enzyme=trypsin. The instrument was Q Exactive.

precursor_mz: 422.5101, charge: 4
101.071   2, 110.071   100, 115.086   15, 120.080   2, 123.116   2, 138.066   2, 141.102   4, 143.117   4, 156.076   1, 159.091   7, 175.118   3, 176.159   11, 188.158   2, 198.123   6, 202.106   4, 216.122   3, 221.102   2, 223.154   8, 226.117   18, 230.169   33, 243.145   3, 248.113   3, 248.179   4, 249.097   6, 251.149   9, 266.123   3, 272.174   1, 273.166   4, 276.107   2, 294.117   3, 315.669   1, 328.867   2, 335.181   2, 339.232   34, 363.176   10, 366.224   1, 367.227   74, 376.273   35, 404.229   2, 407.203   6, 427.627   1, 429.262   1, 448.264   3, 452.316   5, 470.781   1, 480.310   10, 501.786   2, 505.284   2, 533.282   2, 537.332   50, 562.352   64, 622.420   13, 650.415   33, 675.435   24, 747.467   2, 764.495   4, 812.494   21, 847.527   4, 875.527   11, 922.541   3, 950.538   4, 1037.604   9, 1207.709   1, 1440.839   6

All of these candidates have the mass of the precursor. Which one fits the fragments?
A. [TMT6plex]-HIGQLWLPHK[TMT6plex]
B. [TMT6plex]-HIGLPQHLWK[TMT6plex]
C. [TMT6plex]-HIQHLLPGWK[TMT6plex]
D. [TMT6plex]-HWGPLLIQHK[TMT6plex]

B. The matched b and y ions number 5 for A, 13 for B, 5 for C and 2 for D.

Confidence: 99%
Annotated peaks:
Q immonium: 101.071
H immonium: 110.071
W immonium: 159.091
int PQ-CO: 198.123
int HL-CO: 223.154
int PQ: 226.117
whole tag: 230.169
int HL: 251.149
int QH: 266.123
y2-NH3++: 273.166
a1: 339.232
int PQH: 363.176
b1: 367.227
y1: 376.273
b6-H2O++: 429.262
a2: 452.316
y5++: 470.781
b2: 480.310
b3: 537.332
y2: 562.352
a4: 622.420
b4: 650.415
y3: 675.435
b5: 747.467
y4: 812.494
a6: 847.527
b6: 875.527
y6: 1037.604
y8: 1207.709